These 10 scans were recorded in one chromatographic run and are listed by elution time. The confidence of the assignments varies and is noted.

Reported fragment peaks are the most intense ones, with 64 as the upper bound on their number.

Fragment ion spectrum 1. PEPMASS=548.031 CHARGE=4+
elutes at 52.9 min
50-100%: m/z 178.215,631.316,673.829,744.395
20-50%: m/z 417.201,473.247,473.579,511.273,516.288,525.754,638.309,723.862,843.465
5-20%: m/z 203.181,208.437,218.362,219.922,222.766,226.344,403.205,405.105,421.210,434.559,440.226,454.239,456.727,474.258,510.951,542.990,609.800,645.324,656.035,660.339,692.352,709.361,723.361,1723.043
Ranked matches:
  FRREEDAEK[GG]AVIDLNNR - 0.90
Protein: Splicing factor U2AF 35 kDa subunit (U2AF1, Q01081) | Location: 117-133 | Taxon: Homo sapiens | Neutral mass: 2188.095 Da | Order not shown by the fragments: F1-D6, A7-K9, N15-R17
Explained peaks:
* 403.205 = y3
* 516.288 = y4
* 631.316 = y5
* 744.395 = y6
* 843.465 = y7
* 417.201 = b6++
* 638.309 = b9++
* 673.829 = b10++
* 723.361 = b11++

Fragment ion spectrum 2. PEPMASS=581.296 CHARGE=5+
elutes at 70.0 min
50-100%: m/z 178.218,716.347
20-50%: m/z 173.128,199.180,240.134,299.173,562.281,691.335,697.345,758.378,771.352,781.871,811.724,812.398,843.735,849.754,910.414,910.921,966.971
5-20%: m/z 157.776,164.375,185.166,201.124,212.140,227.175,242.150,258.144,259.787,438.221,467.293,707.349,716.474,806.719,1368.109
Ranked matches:
  VGTVIGSNK[GG]LEQMPSKEDAIEHFMK - 0.90
Protein: Poly [ADP-ribose] polymerase 1 (PARP1, P09874) | Location: 592-616 | Taxon: Homo sapiens | Neutral mass: 2901.444 Da | Order not shown by the fragments: V1-T3, V4-I5, G6-K9, E11-Q12, P14-D18, A19-I20, H22-K25
Explained peaks:
* 562.281 = y4
* 691.335 = y5
* 438.221 = y7++
* 716.347 = y12++
* 781.871 = y13++
* 910.414 = y15++
* 966.971 = y16++
* 811.724 = y20+++
* 258.144 = b3
* 707.349 = y12-H2O++
* 240.134 = b3-H2O
* 910.921 = y15++ M+1

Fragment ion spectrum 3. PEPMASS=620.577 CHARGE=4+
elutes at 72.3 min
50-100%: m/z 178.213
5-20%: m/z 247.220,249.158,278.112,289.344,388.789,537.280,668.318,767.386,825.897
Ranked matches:
  IYNYYKKFSYKTIVMGASFR - 0.60
Neutral mass: 2478.279 Da
Explained peaks:
* 537.280 = y5
* 668.318 = y6
* 767.386 = y7
* 249.158 = a2

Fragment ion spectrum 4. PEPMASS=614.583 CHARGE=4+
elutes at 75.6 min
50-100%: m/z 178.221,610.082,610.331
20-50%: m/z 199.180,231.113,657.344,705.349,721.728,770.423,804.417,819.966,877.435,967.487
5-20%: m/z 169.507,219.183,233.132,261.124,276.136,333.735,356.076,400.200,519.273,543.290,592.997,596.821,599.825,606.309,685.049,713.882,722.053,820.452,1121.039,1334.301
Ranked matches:
  QFQYLHVLLDLSSHEKDKVR - 0.90
Protein: Symplekin (SYMPK, Q92797) | Location: 710-729 | Taxon: Homo sapiens | Neutral mass: 2454.303 Da | Order not shown by the fragments: Q1-F2, Q3-H6, S12-R20
Explained peaks:
* 543.290 = y9++
* 599.825 = y10++
* 657.344 = y11++
* 713.882 = y12++
* 770.423 = y13++
* 819.966 = y14++
* 276.136 = b2
* 400.200 = b6-H2O++
* 610.082 = precursor-H2O++++
* 610.331 = precursor-NH3++++

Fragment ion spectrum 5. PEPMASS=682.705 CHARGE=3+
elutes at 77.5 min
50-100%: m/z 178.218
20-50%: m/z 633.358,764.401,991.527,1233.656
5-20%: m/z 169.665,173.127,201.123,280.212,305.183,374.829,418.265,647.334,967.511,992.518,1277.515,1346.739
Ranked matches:
  ISQATAQIK[GG]NLMSQLGTK - 0.90
Protein: Syntaxin-12 (STX12, Q86Y82) | Location: 36-53 | Taxon: Homo sapiens | Neutral mass: 2045.093 Da | Order not shown by the fragments: I1-S2, Q3-Q7, N10-L11, S13-Q14, G16-K18
Explained peaks:
* 305.183 = y3
* 418.265 = y4
* 633.358 = y6
* 764.401 = y7
* 991.527 = y9
* 1233.656 = y10
* 1346.739 = y11
* 201.123 = b2
* 173.127 = a2

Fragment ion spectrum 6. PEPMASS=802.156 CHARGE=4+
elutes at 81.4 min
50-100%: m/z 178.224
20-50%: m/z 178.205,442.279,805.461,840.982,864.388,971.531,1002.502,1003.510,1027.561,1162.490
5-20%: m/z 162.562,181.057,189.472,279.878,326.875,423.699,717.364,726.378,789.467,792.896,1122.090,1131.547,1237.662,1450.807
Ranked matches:
  YGK[GG]DATNVGDEGGFAPNILENKEGLELLK - 0.60
Neutral mass: 3204.595 Da
Explained peaks:
* 805.461 = y14++
* 840.982 = y15++
* 971.531 = y18++
* 1122.090 = y21++
* 864.388 = b7
* 1027.561 = y19-NH3++
* 423.699 = b7-H2O++

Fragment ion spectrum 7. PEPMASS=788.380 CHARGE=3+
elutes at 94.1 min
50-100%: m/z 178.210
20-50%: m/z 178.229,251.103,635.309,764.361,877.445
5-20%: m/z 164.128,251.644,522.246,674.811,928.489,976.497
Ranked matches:
  DYFEQYGK[GG]IEVIEIMTDR - 0.60
Neutral mass: 2362.118 Da
Explained peaks:
* 635.309 = y5
* 764.361 = y6
* 877.445 = y7
* 976.497 = y8
* 251.103 = a2

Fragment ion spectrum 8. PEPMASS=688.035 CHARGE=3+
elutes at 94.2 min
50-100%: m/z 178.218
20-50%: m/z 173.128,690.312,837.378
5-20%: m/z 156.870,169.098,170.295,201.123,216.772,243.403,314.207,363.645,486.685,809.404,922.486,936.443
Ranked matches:
  SLLIQELSK[GG]VFPEDMAK - 0.90
Protein: Mediator of RNA polymerase II transcription subunit 10 (MED10, Q9BTT4) | Location: 107-123 | Taxon: Homo sapiens | Neutral mass: 2061.083 Da | Order not shown by the fragments: S1-L2, I4-K9, P12-K17
Explained peaks:
* 690.312 = y6
* 837.378 = y7
* 936.443 = y8
* 201.123 = b2
* 314.207 = b3
* 809.404 = y13-H2O++
* 922.486 = y15-H2O++
* 173.128 = a2

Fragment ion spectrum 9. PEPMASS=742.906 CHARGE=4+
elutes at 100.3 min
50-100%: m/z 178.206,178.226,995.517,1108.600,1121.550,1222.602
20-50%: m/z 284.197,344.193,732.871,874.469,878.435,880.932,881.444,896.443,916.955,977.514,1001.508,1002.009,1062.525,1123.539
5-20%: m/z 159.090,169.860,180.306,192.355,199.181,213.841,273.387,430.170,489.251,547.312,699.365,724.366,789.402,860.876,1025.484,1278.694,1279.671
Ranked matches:
  SALSGHLETVILGLLK[GG]TPAQYDASELK - 0.90
Neutral mass: 2967.595 Da | Order not shown by the fragments: S1-T9, P18-D22, A23-K27
Explained peaks:
* 547.312 = y5
* 1121.550 = y10
* 1222.602 = y11
* 732.871 = y12++
* 789.402 = y13++
* 874.469 = y15++
* 896.443 = b9
* 995.517 = b10
* 1108.600 = b11
* 1278.694 = b13
* 724.366 = y12-NH3++
* 878.435 = b9-H2O
* 977.514 = b10-H2O
* 489.251 = b10-H2O++
* 284.197 = internal ILG
* 344.193 = internal K[GG]T

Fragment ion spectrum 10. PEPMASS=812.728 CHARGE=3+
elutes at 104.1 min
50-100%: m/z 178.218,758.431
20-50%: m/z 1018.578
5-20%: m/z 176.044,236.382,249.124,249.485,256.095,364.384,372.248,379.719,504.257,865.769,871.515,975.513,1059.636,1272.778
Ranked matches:
  EFFSQYGDVMDVFIPK[GG]PFR - 0.60
Neutral mass: 2435.162 Da
Explained peaks:
* 758.431 = y5
* 379.719 = y5++
* 871.515 = y6
* 1018.578 = y7
* 249.124 = a2

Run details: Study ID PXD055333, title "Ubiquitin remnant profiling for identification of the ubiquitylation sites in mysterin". The specimen is from Homo sapiens. Sample conditions: strain: HEK293T; material: cells; genotype: mysterin RING finger and RZ finger mutant (H4014N/H4509A) overexpression; extract: K-ε-GG ubiquitin remnant peptide enrichment. Proteolytic enzyme: trypsin. These are HCD spectra acquired on Orbitrap Fusion Lumos.